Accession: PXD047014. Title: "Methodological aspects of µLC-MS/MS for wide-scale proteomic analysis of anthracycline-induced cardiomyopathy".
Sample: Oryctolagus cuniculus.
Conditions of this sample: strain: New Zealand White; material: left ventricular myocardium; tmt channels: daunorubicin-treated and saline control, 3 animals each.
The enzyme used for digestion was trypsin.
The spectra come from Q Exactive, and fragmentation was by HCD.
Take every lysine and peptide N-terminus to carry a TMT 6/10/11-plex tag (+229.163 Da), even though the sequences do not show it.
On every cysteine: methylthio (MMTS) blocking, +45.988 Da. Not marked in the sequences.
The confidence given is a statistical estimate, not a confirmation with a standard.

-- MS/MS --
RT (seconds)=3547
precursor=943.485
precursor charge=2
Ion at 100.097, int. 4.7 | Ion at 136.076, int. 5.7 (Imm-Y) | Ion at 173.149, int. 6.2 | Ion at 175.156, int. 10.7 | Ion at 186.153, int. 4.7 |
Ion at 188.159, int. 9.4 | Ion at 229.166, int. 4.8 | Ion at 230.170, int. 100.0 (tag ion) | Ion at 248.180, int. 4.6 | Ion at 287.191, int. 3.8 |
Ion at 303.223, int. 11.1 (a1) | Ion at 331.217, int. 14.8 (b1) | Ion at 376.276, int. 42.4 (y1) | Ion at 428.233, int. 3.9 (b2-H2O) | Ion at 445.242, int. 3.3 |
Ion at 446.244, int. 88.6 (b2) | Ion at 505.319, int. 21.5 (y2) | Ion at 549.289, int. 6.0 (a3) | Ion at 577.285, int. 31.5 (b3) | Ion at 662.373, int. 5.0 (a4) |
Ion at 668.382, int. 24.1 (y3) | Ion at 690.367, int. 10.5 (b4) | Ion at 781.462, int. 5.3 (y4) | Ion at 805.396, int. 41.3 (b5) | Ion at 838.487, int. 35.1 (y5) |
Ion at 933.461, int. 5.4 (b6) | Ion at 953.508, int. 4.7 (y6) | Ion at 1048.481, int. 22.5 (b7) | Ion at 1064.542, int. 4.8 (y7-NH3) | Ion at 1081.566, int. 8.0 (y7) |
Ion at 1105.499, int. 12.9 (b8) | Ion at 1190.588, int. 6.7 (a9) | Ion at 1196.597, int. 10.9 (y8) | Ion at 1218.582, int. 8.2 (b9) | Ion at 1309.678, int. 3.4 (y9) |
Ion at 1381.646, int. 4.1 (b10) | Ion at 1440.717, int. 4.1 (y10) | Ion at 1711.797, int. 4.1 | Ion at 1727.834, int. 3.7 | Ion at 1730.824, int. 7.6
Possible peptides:
- TDMIDQDGLYEK - 0.99
Molecular formula: C76[13C]8H134N16[15N]2O28S | Monoisotopic mass: 1884.9545 Da | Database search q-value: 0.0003 | Protein: Prenylcysteine oxidase 1 (PCYOX1, G1T0U8) | Protein positions: 489-500